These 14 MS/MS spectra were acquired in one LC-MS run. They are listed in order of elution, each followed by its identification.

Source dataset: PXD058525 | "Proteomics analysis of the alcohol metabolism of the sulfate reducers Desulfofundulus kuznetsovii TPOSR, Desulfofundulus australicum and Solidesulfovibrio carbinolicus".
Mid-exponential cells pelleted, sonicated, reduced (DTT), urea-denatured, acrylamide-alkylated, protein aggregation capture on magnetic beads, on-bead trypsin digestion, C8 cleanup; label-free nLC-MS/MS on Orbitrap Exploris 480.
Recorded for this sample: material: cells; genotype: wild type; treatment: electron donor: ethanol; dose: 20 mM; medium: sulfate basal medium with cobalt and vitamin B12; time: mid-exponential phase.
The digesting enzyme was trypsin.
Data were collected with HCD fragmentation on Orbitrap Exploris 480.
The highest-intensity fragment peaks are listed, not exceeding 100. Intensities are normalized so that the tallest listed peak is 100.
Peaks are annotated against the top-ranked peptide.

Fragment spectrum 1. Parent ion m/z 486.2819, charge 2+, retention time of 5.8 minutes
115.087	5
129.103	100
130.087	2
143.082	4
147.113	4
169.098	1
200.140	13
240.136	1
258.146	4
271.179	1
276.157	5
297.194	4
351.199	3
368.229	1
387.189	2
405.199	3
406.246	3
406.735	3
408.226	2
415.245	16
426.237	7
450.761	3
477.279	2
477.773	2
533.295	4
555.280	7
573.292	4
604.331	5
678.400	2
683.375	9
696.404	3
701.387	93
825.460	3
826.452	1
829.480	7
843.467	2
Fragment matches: y_1-H2O at 129.10 | y_6 at 701.39 | y_7++ at 415.25 | AK internal at 200.14 | y_6-H2O at 683.38 | PAKEE internal at 555.28 | y_7 at 829.48 | PAKE internal at 426.24 | y_2 at 276.16 | a_2 at 115.09 | y_5 at 604.33 | y_2-H2O at 258.15 | y_1 at 147.11 | AKP internal at 297.19 | y_4 at 533.30 | b_2 at 143.08 | y_7-NH3++ at 406.74 | y_3 at 405.20 | b_7 at 696.40 | b_8 at 825.46 | y_8++ at 450.76 | y_6++ at 351.20 | y_3-H2O at 387.19 | b_7-H2O at 678.40 | p-H2O++ at 477.28 | p-NH3++ at 477.77 | y_1-NH3 at 130.09 | b_4 at 368.23 | b_3 at 271.18 | PA internal at 169.10
Peptide call: AAKPAKEEK (99%)
Modifications: none
Error: +4.6 ppm
Intensity explained: 96%
Measured neutral mass: 970.549 Da

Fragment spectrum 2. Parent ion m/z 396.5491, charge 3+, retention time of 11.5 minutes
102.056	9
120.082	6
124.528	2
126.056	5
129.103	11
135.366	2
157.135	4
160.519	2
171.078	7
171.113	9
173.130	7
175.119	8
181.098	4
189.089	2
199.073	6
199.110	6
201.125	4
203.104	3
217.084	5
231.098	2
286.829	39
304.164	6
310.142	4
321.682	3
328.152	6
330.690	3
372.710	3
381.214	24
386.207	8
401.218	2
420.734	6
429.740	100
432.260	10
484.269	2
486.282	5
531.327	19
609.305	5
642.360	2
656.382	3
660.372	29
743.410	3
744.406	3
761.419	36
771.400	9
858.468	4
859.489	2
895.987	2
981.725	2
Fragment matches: y_7++ at 429.74 | y_7+++ at 286.83 | y_6 at 761.42 | y_5 at 660.37 | y_6++ at 381.21 | y_4 at 531.33 | y_3 at 432.26 | a_1 at 102.06 | PT-CO internal at 171.11 | y_1 at 175.12 | SL-CO internal at 173.13 | PT internal at 199.11 | y_7-H2O++ at 420.73 | PTE internal at 328.15 | y_2 at 304.16 | b_2-H2O at 199.07 | y_8++ at 486.28 | b_2 at 217.08 | PTE-H2O internal at 310.14 | y_7 at 858.47 | PT-H2O internal at 181.10 | SL internal at 201.13 | y_5-H2O++ at 321.68 | y_6-H2O at 743.41 | y_5++ at 330.69 | TE-CO internal at 203.10 | a_2 at 189.09 | y_5-H2O at 642.36 | TE internal at 231.10
Peptide call: ESLPTEVKER (99%)
Modifications: none
Error: +5.1 ppm
Intensity explained: 82%
Measured neutral mass: 1186.625 Da

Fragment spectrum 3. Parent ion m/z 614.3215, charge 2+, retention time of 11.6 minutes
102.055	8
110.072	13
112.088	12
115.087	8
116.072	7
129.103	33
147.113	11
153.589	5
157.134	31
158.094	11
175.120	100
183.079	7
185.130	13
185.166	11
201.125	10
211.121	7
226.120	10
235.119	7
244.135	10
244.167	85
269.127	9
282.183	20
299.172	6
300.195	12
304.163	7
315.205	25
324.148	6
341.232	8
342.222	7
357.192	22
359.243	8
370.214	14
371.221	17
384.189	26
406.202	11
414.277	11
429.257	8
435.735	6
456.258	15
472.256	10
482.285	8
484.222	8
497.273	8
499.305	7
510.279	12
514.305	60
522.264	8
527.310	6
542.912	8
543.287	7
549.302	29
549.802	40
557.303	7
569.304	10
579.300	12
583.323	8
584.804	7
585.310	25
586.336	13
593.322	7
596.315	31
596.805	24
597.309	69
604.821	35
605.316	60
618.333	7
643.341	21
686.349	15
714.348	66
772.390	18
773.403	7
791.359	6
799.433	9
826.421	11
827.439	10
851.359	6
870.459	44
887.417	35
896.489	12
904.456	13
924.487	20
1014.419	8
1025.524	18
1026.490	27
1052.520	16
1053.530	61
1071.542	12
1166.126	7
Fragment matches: y_1 at 175.12 | b_6 at 714.35 | b_9 at 1053.53 | y_4 at 514.31 | p-H2O++ at 605.32 | y_7 at 887.42 | a_2 at 157.13 | y_8-NH3 at 1026.49 | y_5 at 643.34 | b_8 at 924.49 | y_6 at 772.39 | b_4 at 456.26 | a_6 at 686.35 | b_2 at 185.13 | imm. R-NH3 at 112.09 | a_8 at 896.49 | y_1-NH3 at 158.09 | b_7++ at 406.20 | b_3 at 341.23 | y_4-NH3 at 497.27 | y_8++ at 522.26 | imm. E at 102.06 | y_2 at 304.16
Peptide call: AIRDEEPLER (99%)
Modifications: none
Error: +2.4 ppm
Intensity explained: 39%
Measured neutral mass: 1226.628 Da
Another precursor seems to contribute: EARPGMLAPER, charge 2, m/z 613.82; its peaks: b_3 at 357.19 | y_4 at 472.26 | y_7 at 773.40 | y_8 at 870.46

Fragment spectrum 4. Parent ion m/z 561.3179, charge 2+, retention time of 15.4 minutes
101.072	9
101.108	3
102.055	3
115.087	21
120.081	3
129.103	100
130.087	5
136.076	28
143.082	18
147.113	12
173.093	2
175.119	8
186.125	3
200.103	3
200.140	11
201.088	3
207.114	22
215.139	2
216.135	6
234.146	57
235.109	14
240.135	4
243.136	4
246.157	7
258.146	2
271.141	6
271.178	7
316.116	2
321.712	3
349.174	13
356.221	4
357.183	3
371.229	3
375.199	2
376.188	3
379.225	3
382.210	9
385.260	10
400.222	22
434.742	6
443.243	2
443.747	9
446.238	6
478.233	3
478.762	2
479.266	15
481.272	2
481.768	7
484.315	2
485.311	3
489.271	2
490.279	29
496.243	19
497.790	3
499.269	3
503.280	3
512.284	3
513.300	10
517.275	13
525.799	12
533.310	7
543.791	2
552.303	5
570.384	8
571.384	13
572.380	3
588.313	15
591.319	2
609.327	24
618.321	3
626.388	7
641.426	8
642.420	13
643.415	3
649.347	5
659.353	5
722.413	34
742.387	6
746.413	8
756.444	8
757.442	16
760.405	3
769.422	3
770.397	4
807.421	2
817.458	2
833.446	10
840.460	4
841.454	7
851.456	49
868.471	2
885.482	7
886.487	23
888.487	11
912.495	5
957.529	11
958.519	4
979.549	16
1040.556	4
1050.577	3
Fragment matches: y_1-H2O at 129.10 | y_2 at 234.15 | y_7 at 851.46 | y_6 at 722.41 | y_8++ at 490.28 | y_5 at 609.33 | b_4 at 400.22 | a_2 at 115.09 | y_4 at 496.24 | b_2 at 143.08 | y_8 at 979.55 | y_3 at 349.17 | y_1 at 147.11 | y_9++ at 525.80 | b_8 at 888.49 | AK internal at 200.14 | b_5 at 513.30 | y_7-H2O at 833.45 | b_4-H2O at 382.21 | y_8-NH3++ at 481.77 | b_3 at 271.18 | b_6 at 626.39 | y_2-H2O at 216.14 | y_1-NH3 at 130.09 | KE-H2O internal at 240.14 | EIL internal at 356.22 | EI internal at 243.14 | KEI internal at 371.23 | imm. E at 102.06 | LFD internal at 376.19 | imm. F at 120.08 | a_5 at 485.31 | imm. K at 101.11 | y_4-H2O at 478.23 | ILFD internal at 489.27 | KE internal at 258.15 | KEIL internal at 484.32 | EI-CO internal at 215.14 | y_8-H2O++ at 481.27 | y_5-H2O at 591.32
Peptide call: AAKEILFDSK (99%)
Modifications: none
Error: +7.5 ppm
Intensity explained: 58%
Measured neutral mass: 1120.621 Da

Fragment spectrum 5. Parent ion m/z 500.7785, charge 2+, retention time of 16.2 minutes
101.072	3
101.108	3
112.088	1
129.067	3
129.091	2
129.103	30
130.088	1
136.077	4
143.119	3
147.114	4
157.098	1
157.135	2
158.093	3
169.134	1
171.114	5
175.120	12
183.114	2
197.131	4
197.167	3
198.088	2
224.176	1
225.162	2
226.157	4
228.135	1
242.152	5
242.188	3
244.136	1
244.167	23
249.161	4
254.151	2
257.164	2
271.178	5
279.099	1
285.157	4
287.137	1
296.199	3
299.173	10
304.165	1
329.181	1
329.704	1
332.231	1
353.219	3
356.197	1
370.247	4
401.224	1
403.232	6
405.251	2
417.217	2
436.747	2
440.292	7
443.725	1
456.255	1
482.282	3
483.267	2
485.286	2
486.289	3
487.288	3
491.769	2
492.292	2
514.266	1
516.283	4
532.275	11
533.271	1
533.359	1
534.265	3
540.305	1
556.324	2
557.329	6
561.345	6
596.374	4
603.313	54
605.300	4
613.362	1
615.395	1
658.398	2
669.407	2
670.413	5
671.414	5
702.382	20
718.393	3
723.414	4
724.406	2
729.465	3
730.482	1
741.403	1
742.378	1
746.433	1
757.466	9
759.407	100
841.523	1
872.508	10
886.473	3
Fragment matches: y_7 at 759.41 | y_5 at 603.31 | GV-CO internal at 129.10 | y_6 at 702.38 | y_1 at 175.12 | y_4 at 532.28 | b_4 at 299.17 | y_3 at 403.23 | IG internal at 171.11 | b_3 at 242.15 | a_4 at 271.18 | b_2 at 129.07 | y_1-NH3 at 158.09 | IG-CO internal at 143.12 | a_2 at 101.07 | p-H2O++ at 491.77 | y_8++ at 436.75 | y_2-NH3 at 287.14 | GV internal at 157.10 | y_7-NH3 at 742.38 | GVA internal at 228.14 | y_2 at 304.17 | y_4-H2O at 514.27 | imm. R-NH3 at 112.09
Peptide call: GAIGVAEVER (99%)
Modifications: none
Error: +7.5 ppm
Intensity explained: 58%
Measured neutral mass: 999.542 Da
Another precursor seems to contribute: KIYGVPVPK, charge 2, m/z 500.82; its peaks: y_1 at 147.11 | b_2 at 242.19 | y_2 at 244.17 | b_3 at 405.25 | y_4 at 440.29 | b_5 at 561.35 | b_6 at 658.40 | b_7 at 757.47

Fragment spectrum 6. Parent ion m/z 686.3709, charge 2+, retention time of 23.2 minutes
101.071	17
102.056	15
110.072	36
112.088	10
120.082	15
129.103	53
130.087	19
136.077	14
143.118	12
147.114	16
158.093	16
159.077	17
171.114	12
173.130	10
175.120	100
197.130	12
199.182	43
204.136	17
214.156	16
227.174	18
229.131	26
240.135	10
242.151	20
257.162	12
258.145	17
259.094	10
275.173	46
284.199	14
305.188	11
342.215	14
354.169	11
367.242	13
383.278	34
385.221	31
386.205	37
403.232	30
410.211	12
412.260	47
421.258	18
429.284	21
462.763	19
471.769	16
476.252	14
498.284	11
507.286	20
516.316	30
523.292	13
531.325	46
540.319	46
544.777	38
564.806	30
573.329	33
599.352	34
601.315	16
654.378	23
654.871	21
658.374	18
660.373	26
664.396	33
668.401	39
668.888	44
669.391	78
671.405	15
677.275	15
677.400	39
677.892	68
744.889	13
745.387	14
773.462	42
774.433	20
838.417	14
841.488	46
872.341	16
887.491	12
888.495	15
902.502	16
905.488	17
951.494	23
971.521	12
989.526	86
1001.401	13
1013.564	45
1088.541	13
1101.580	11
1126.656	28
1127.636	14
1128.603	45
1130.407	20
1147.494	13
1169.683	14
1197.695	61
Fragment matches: y_1-H2O at 129.10 | y_10++ at 544.78 | imm. H at 110.07 | p-CH4SO++ at 654.38 | y_9 at 951.49 | y_1-NH3 at 130.09 | b_4 at 421.26 | y_2 at 204.14 | y_1 at 147.11 | y_11++ at 601.32 | b_3 at 284.20 | y_9++ at 476.25 | y_10 at 1088.54 | y_9-CH4SO at 887.49 | a_2 at 143.12 | b_2 at 171.11 | y_3 at 305.19
Peptide call: GLLHLDVM(+15.99)TATGK (90%)
Modifications: oxidation on M8
Error: +3.2 ppm
Intensity explained: 15%
Measured neutral mass: 1370.727 Da
Another precursor seems to contribute: LIRSELETALAR, charge 2, m/z 686.41; its peaks: y_1 at 175.12 | b_3 at 383.28 | y_5 at 531.33 | b_5 at 599.35 | y_6 at 660.37 | y_7 at 773.46 | b_7 at 841.49 | y_8 at 902.50 | y_9 at 989.53 | b_9 at 1013.56 | b_10 at 1126.66 | b_11 at 1197.70

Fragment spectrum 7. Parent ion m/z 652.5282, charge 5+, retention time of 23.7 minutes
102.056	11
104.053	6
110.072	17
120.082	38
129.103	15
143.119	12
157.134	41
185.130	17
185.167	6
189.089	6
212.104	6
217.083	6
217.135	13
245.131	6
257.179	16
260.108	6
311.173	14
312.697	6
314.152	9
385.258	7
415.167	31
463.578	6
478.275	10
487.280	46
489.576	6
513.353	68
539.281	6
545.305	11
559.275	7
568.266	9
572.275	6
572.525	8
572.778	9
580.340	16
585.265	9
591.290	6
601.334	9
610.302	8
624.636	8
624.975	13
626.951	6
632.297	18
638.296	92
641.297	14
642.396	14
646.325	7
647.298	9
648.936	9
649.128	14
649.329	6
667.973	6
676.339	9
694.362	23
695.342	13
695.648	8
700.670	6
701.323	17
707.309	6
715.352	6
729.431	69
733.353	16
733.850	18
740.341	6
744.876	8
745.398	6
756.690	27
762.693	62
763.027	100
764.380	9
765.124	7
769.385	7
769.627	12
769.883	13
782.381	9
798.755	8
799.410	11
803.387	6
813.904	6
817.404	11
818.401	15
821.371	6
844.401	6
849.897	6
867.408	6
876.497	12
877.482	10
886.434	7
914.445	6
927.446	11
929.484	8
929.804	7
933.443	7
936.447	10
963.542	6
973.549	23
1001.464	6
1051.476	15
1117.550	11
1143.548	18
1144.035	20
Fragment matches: b_20+++ 13C at 763.03 | y_6 at 729.43 | y_4 at 513.35 | b_20+++ at 762.69 | y_8++ at 487.28 | a_2 at 157.13 | imm. F at 120.08 | PMAD internal at 415.17 | y_12++ at 694.36 | y_8 at 973.55 | b_20++ at 1143.55 | b_12++ 13C at 733.85 | imm. H at 110.07 | b_2 at 185.13 | y_4++ at 257.18 | b_12++ at 733.35 | y_1-H2O at 129.10 | p-NH3^5 at 649.13 | y_5 at 642.40 | b_16+++ 13C at 624.98 | PF-CO internal at 217.14 | y_7 at 876.50 | b_14++ at 817.40 | b_16-H2O++ at 927.45 | imm. E at 102.06 | b_9 at 1117.55 | y_8-H2O++ at 478.28 | b_16++ at 936.45 | b_11++ at 676.34 | b_16+++ at 624.64 | y_13++ at 744.88 | b_9++ at 559.28 | SE-CO internal at 189.09 | p-NH3^5 13C at 649.33 | b_18+++ at 700.67 | SE internal at 217.08 | imm. M at 104.05 | y_5-H2O++ at 312.70 | PF internal at 245.13 | NP internal at 212.10
Peptide call: ALTFHDRFEPHNPAHTPMADPFSEPLRK (90%)
Modifications: none
Error: +6.7 ppm
Intensity explained: 57%
Measured neutral mass: 3257.605 Da

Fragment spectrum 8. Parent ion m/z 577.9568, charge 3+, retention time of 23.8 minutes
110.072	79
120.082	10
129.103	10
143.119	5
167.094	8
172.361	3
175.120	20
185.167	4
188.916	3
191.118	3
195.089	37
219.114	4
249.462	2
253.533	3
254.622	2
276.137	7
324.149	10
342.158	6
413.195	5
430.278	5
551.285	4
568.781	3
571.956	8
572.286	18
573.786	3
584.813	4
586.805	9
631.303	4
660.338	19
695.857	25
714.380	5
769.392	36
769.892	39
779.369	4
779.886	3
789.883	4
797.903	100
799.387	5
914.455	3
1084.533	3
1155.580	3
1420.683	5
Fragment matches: y_14++ at 797.90 | imm. H at 110.07 | y_13++ 13C at 769.89 | b_2 at 195.09 | y_13++ at 769.39 | y_12++ at 695.86 | y_1 at 175.12 | y_11++ at 660.34 | p-NH3+++ at 572.29 | b_3-H2O at 324.15 | imm. F at 120.08 | y_10++ at 586.81 | p-H2O+++ at 571.96 | a_2 at 167.09 | GFA internal at 276.14 | b_3 at 342.16 | b_4 at 413.20 | y_9++ at 551.29 | FA internal at 219.11 | b_14++ at 779.37 | b_6 at 631.30 | y_9-NH3 at 1084.53 | y_10-NH3 at 1155.58 | FA-CO internal at 191.12
Peptide call: HGFAFAGQNAWRVDR (99%)
Modifications: none
Error: +5.5 ppm
Intensity explained: 87%
Measured neutral mass: 1730.849 Da

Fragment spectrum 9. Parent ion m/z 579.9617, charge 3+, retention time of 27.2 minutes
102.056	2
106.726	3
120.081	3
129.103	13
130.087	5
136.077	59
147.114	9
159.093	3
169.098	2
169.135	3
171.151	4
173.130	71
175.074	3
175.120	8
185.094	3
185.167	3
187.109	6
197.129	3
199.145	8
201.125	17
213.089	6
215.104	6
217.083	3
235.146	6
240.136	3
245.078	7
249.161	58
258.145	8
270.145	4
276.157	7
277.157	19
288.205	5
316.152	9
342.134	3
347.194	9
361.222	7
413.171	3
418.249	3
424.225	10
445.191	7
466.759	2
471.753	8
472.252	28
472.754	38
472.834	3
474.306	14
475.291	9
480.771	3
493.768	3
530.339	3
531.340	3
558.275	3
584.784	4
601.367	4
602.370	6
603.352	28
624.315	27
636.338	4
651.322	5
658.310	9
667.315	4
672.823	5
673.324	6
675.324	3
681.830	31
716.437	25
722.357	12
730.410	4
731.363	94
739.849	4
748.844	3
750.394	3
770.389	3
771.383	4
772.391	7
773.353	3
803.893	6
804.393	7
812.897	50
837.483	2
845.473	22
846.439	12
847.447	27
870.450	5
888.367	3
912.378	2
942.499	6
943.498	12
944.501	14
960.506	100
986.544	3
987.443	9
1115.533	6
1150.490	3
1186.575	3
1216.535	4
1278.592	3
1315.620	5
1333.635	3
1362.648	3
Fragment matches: y_11++ at 731.36 | imm. Y at 136.08 | a_2 at 249.16 | y_12++ at 812.90 | y_10++ at 681.83 | y_9++ at 624.32 | b_2 at 277.16 | y_1-H2O at 129.10 | y_11-H2O++ at 722.36 | y_1 at 147.11 | WERW internal at 658.31 | y_4 at 475.29 | y_3 at 347.19 | y_2-H2O at 258.15 | y_2 at 276.16 | y_12-H2O++ 13C at 804.39 | y_10-H2O++ 13C at 673.32 | y_12-H2O++ at 803.89 | y_10-H2O++ at 672.82 | y_1-NH3 at 130.09 | y_10 at 1362.65 | imm. W at 159.09 | y_7++ at 466.76 | imm. E at 102.06
Peptide call: LYVDWERWDKAEK (99%)
Modifications: none
Error: +6.4 ppm
Intensity explained: 40%
Measured neutral mass: 1736.863 Da
Another precursor seems to contribute: SIDELELSVR, charge 2, m/z 580.82; its peaks: y_1 at 175.12 | b_2 at 201.13 | b_3 at 316.15 | y_3 at 361.22 | y_4 at 474.31 | y_5 at 603.35 | y_6 at 716.44 | y_7 at 845.47 | y_8 at 960.51

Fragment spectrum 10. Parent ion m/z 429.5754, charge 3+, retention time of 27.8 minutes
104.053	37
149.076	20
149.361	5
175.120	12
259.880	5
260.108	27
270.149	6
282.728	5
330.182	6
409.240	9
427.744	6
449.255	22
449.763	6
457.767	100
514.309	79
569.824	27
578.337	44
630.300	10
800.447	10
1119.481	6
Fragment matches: y_7++ at 457.77 | y_8++ at 514.31 | y_9++ at 578.34 | imm. M at 104.05 | y_9-NH3++ at 569.82 | b_2 at 260.11 | y_7-NH3++ at 449.26 | y_1 at 175.12 | y_6-NH3 at 800.45 | y_6++ at 409.24
Peptide call: MQLPPFRLER (99%)
Modifications: none
Error: +6.1 ppm
Intensity explained: 83%
Measured neutral mass: 1285.704 Da

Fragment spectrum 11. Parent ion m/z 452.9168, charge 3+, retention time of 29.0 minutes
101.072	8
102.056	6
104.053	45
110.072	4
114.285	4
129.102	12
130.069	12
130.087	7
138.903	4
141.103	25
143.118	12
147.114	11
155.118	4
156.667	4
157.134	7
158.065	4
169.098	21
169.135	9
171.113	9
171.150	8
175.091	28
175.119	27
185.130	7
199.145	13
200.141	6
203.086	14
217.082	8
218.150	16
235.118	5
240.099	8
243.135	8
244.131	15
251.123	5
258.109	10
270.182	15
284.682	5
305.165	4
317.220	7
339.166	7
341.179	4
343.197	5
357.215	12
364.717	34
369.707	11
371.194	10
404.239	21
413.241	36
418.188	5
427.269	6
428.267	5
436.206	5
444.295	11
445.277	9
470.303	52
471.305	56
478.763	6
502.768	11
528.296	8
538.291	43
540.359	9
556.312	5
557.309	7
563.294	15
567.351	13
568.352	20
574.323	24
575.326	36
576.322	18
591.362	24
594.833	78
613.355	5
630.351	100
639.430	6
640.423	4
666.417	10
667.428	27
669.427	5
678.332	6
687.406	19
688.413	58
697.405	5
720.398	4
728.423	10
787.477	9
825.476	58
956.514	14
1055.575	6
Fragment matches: y_7 at 825.48 | imm. M at 104.05 | y_7++ at 413.24 | y_6++ at 364.72 | a_2 at 175.09 | y_1 at 175.12 | y_5 at 591.36 | AVV internal at 270.18 | y_8 at 956.51 | b_2 at 203.09 | y_6 at 728.42 | y_9++ at 528.30 | y_8++ at 478.76 | y_9 at 1055.58 | y_11++ at 613.36 | imm. H at 110.07 | y_2-NH3 at 305.17
Peptide call: MAVVMPHGVLFR (99%)
Modifications: none
Error: +5.9 ppm
Intensity explained: 25%
Measured neutral mass: 1355.729 Da

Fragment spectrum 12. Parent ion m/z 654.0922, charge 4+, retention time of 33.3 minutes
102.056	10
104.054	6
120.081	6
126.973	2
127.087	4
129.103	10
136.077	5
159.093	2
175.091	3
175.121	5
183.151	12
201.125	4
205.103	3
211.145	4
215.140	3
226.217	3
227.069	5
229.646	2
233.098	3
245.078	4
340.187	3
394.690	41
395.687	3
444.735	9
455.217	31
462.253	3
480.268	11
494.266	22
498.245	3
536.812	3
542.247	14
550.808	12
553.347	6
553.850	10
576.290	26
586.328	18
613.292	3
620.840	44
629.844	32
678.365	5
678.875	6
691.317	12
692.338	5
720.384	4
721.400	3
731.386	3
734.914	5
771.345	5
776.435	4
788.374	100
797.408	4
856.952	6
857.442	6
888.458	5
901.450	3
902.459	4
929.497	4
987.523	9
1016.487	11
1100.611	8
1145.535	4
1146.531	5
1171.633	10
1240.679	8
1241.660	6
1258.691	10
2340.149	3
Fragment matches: y_6 at 788.37 | b_12-H2O++ at 620.84 | y_6++ at 394.69 | b_12++ at 629.84 | PIED internal at 455.22 | y_4 at 576.29 | b_9++ at 494.27 | b_11++ at 586.33 | y_5 at 691.32 | b_10++ at 550.81 | PI-CO internal at 183.15 | y_8 at 1016.49 | imm. E at 102.06 | b_11 at 1171.63 | b_12 at 1258.69 | b_9 at 987.52 | b_8++ at 444.74 | b_12-H2O at 1240.68 | b_10 at 1100.61 | b_12-NH3 at 1241.66 | imm. M at 104.05 | b_16++ at 856.95 | b_8 at 888.46 | b_14++ at 734.91 | b_13++ at 678.37 | y_9 13C at 1146.53 | y_6-NH3 at 771.35 | ED-H2O internal at 227.07 | y_1 at 175.12 | PI internal at 211.15 | y_9 at 1145.54 | ED internal at 245.08 | y_7 13C at 902.46 | y_3 at 462.25 | PIE internal at 340.19 | y_7 at 901.45 | y_20-H2O at 2340.15 | imm. W at 159.09
Peptide call: LAAMHHLNVLASPIEDLPDNWTR (99%)
Modifications: none
Error: +8.7 ppm
Intensity explained: 78%
Measured neutral mass: 2612.340 Da

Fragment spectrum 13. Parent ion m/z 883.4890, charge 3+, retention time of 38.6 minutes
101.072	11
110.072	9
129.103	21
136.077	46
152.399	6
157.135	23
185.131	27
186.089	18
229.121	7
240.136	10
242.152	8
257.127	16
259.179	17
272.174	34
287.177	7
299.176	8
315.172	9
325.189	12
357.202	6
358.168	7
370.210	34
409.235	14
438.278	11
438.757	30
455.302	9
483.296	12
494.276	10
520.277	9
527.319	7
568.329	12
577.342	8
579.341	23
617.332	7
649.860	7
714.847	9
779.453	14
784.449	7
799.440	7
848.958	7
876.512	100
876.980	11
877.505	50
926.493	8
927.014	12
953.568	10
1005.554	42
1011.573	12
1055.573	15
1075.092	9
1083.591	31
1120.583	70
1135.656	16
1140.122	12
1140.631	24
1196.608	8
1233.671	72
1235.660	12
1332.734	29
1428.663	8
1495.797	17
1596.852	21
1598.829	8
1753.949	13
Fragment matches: y_8 at 876.51 | y_11 at 1233.67 | y_10 at 1120.58 | imm. Y at 136.08 | y_9 at 1005.55 | y_2 at 272.17 | b_4 at 370.21 | y_21++ at 1083.59 | y_8++ at 438.76 | y_12 at 1332.73 | b_2 at 185.13 | y_22++ 13C at 1140.63 | y_5 at 579.34 | a_2 at 157.14 | y_14 at 1596.85 | GQ internal at 186.09 | y_13 at 1495.80 | AGQ internal at 257.13 | b_13-H2O at 1135.66 | y_3 at 409.24 | y_7 at 779.45 | y_19++ at 1011.57 | y_22++ at 1140.12 | b_5 at 483.30 | y_16++ at 876.98 | imm. Q at 101.07 | y_9-H2O++ at 494.28 | a_5 at 455.30 | imm. H at 110.07 | y_21-NH3++ at 1075.09 | y_17++ at 926.49 | b_3 at 242.15 | GQL internal at 299.18 | y_11++ at 617.33 | LD internal at 229.12
Peptide call: LAGQLGSGLVGVTYVLDEPSIGLHPR (99%)
Modifications: none
Error: +4.5 ppm
Intensity explained: 73%
Measured neutral mass: 2647.445 Da

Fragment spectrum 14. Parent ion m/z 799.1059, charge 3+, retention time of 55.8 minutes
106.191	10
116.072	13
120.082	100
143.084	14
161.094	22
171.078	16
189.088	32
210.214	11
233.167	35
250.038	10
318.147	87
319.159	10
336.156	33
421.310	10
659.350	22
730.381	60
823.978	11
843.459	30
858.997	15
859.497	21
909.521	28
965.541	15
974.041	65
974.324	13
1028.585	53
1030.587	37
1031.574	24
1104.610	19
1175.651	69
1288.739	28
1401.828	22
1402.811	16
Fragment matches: imm. F at 120.08 | b_3-H2O at 318.15 | y_10 at 1175.65 | y_17++ at 974.04 | y_6 at 730.38 | y_9 at 1028.59 | y_18++ at 1030.59 | b_3 at 336.16 | b_2 at 189.09 | y_7 at 843.46 | y_16++ at 909.52 | y_11 at 1288.74 | a_2 at 161.09 | y_12 at 1401.83 | y_15++ 13C at 859.50 | b_2-H2O at 171.08 | y_17-NH3++ at 965.54 | y_15++ at 859.00
Peptide call: STFIETAMLLIFGKLPSLEER (99%)
Modifications: none
Error: +3.8 ppm
Intensity explained: 77%
Measured neutral mass: 2394.296 Da